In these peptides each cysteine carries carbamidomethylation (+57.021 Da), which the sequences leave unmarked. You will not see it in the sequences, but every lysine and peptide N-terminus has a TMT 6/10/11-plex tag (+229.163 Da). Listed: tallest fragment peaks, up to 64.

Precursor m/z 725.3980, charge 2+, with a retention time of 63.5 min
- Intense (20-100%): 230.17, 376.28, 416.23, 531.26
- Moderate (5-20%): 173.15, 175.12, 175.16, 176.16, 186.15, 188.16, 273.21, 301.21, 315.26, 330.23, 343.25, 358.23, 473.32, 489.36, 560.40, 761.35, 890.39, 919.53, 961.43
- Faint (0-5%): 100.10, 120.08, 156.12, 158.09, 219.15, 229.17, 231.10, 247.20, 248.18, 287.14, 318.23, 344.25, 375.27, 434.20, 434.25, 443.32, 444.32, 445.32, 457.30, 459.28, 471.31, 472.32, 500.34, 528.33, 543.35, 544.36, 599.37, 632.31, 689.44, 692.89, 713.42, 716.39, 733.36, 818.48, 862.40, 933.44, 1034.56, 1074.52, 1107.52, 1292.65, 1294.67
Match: ADDTEEALK
Probability correct: 99%
Not ruled out: -
Mods: only the fixed ones; Monoisotopic mass: 1448.7764 Da; Precursor error: +3.5 ppm; Intensity explained: 64%; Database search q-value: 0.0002; Neutral mass: 1448.781 Da; Residues the ladder does not order: none
Annotation:
- tag ion, 230.17
- int(TE), 231.10
- a1, 273.21
- b1, 301.21
- y1, 376.28
- b2, 416.23
- y2, 489.36
- b3, 531.26
- y3, 560.40
- b4, 632.31
- y4, 689.44
- parent-H2O^2, 716.39
- a5, 733.36
- b5, 761.35
- y5, 818.48
- a6, 862.40
- b6, 890.39
- y6, 919.53
- a7, 933.44
- b7, 961.43
- y7, 1034.56
- b8, 1074.52

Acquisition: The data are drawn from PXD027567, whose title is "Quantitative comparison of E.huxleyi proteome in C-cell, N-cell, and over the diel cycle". Sample organism: Emiliania huxleyi. Digestion was done with trypsin. Mass spectrometer Q Exactive HF, fragmentation HCD.